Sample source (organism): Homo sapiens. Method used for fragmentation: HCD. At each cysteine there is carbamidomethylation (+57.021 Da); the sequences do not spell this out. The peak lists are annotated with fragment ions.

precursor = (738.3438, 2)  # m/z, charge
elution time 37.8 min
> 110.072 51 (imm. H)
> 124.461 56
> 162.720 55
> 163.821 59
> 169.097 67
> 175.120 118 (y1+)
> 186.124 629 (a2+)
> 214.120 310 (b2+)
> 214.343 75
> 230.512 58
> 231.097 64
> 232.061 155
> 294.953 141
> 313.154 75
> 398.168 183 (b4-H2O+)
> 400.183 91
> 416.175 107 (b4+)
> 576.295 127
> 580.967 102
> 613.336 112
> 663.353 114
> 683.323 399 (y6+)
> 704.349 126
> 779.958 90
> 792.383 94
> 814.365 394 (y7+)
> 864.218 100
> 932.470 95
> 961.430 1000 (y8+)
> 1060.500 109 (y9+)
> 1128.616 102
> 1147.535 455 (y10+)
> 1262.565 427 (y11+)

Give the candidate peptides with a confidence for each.
NVDSVFMGNHAER - 0.99

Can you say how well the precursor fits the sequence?
We calculate m/z 738.3384, so the error is +7.3 ppm.